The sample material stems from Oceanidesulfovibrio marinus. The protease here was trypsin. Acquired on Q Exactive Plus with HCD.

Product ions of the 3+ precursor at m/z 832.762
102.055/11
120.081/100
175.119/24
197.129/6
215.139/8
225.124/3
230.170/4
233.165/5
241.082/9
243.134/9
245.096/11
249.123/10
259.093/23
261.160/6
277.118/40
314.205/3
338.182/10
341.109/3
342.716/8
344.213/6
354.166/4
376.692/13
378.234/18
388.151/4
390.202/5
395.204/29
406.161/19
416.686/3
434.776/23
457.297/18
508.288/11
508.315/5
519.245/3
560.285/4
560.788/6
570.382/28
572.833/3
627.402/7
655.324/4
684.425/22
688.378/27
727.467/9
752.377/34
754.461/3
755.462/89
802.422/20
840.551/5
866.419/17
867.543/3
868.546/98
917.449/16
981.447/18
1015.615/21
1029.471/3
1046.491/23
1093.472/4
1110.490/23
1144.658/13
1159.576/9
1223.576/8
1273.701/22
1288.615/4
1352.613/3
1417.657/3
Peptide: (tmt)-NLIGGALFEEIEDNPM(ox)LGYR
Probability: 0.99
Alternative assignments: none
PTMs: a TMT 6/10/11-plex tag on the N-terminus and oxidation on M16
Chemical formula: C108[13C]4H175N26[15N]O35S
Intensity explained: 90%
Precursor neutral mass: 2495.264 Da
Order not fixed by the main ion series: none
Marked peaks: 102.055 is imm. E, 120.081 is imm. F, 175.119 is y1, 215.139 is int EI-CO, 225.124 is int EI-H2O, 230.170 is tag ion, 233.165 is int LF-CO, 241.082 is int EE-H2O, 243.134 is int EI, 245.096 is int PM(ox), 249.123 is int FE-CO, 259.093 is int EE, 261.160 is int LF, 277.118 is int FE, 338.182 is y2, 344.213 is b1, 376.692 is y6^2, 388.151 is int FEE-H2O, 390.202 is int LFE, 395.204 is y3, 406.161 is int FEE, 457.297 is b2, 508.288 is y4, 519.245 is int LFEE, 570.382 is b3, 627.402 is b4, 655.324 is y5, 684.425 is b5, 688.378 is y6-CH4SO, 727.467 is a6, 752.377 is y6, 755.462 is b6, 802.422 is y7-CH4SO, 840.551 is a7, 866.419 is y7, 868.546 is b7, 917.449 is y8-CH4SO, 981.447 is y8, 1015.615 is b8, 1046.491 is y9-CH4SO, 1093.472 is y9-NH3, 1110.490 is y9, 1144.658 is b9, 1159.576 is y10-CH4SO, 1223.576 is y10, 1273.701 is b10, 1288.615 is y11-CH4SO, 1352.613 is y11, 1417.657 is y12-CH4SO